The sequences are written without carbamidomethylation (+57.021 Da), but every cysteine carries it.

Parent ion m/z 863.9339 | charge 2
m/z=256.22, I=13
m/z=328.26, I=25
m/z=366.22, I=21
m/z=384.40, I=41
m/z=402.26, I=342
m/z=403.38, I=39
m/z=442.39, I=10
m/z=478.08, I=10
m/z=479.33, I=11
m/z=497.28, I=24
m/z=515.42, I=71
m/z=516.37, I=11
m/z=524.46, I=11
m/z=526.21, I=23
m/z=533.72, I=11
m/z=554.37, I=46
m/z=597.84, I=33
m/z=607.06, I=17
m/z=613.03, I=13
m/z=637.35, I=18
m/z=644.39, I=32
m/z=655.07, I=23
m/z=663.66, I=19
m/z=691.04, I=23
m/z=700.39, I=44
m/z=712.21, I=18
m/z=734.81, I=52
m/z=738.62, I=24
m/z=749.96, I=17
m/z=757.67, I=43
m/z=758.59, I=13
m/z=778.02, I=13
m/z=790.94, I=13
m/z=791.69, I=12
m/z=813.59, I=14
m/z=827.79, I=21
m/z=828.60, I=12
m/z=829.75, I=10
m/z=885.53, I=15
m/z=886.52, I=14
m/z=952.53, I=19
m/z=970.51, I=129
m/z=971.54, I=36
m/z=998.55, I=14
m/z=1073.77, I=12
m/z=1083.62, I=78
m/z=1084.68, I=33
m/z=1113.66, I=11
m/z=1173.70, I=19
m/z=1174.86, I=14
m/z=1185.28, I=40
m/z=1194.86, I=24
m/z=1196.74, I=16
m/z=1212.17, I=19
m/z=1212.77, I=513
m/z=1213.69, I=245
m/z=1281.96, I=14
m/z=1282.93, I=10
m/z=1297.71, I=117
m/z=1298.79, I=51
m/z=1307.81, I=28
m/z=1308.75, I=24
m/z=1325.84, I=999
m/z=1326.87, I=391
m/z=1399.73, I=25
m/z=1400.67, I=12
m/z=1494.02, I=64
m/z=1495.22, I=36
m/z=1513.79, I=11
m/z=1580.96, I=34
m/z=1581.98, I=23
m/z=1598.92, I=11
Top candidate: GRNPQ[Deamidated]TGEEIEIPASK (confidence 0.95)
Elemental formula: C72H119N21O28
Theoretical neutral mass: 1725.8533 Da
Mass error: -0.1 ppm
Measured neutral mass: 1725.853 Da
Peak annotations: 328.26 = b3 | 384.40 = y4-18 | 402.26 = y4 | 403.38 = y4+i | 497.28 = y5-18 | 515.42 = y5 | 516.37 = y5+i | 526.21 = a5 | 554.37 = b5 | 644.39 = y6 | 700.39 = y13^2 | 970.51 = b9 | 971.54 = b9+i | 1083.62 = b10 | 1084.68 = b10+i | 1212.77 = b11 | 1213.69 = b11+i | 1297.71 = a12 | 1307.81 = b12-18 | 1325.84 = b12 | 1326.87 = b12+i | 1399.73 = y13 | 1400.67 = y13+i | 1494.02 = b14 | 1580.96 = b15 | 1581.98 = b15+i

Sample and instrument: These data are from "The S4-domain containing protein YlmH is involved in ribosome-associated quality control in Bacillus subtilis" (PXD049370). Organism of origin: Bacillus subtilis subsp. subtilis str. 168. Experimental condition: strain: 168; material: cells; medium: LB; extract: anti-FLAG affinity pull-down, in-gel tryptic digest. The protease here was trypsin. Instrument: Q Exactive Plus. Fragment masses are of low resolution, good to about 0.5 m/z.